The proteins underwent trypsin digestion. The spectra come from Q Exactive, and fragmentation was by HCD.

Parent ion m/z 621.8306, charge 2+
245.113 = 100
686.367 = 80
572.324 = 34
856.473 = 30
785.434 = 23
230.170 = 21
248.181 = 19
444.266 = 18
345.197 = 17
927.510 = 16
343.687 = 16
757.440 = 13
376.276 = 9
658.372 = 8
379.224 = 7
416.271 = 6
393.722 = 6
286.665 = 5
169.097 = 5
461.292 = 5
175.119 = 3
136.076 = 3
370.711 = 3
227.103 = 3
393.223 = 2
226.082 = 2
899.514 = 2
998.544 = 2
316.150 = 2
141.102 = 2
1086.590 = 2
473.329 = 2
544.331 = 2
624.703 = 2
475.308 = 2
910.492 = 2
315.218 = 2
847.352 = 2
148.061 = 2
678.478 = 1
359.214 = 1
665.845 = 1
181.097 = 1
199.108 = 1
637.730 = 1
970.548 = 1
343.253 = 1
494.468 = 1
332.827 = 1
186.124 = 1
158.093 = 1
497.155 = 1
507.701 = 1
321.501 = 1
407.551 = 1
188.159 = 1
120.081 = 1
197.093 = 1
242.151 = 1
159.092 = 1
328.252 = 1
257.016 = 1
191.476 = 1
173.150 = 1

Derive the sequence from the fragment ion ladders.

The precursor sits at m/z 621.8306 with charge 2+, so the neutral mass is 1241.647 Da.

y ions read from the C-terminal end; the starting point is water plus a proton (19.018):
y1 148.061: +129.043 = E
y2 245.113: +97.052 = P
y3 316.150: +71.037 = A
From: last y ion; to: whole peptide (MH+); difference: 926.50 = unidentified residues

Starting from a proton (1.007), the b series reads from the N-terminus:
b1 345.197: +344.190 = D with the terminal +229.16
b2 444.266: +99.069 = V
b3 572.324: +128.058 = Q
b4 686.367: +114.043 = N
b5 785.434: +99.067 = V
b6 856.473: +71.039 = A
b7 927.510: +71.037 = A
b8 998.544: +71.034 = A
Between the last b ion and the whole peptide (MH+ - H2O): 226.10 = possibly E + P

Assigned peptide (+229.16)-DVQNVAAAPE, theoretical mass 1241.645 Da.

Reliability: very strong
Assigned peaks: y1 at 148.061 | y2 at 245.113 | y3 at 316.150 | b1 at 345.197 | b2 at 444.266 | b3 at 572.324 | b4 at 686.367 | b5 at 785.434 | b6 at 856.473 | b7 at 927.510 | b8 at 998.544 | y2-H2O at 227.103 | b7-NH3 at 910.492 | a2 at 416.271 | a3 at 544.331 | a4 at 658.372 | a5 at 757.440 | a7 at 899.514 | a8 at 970.548 | int AP-CO at 141.102 | int AP at 169.097 | int VAA at 242.151 | whole tag at 230.170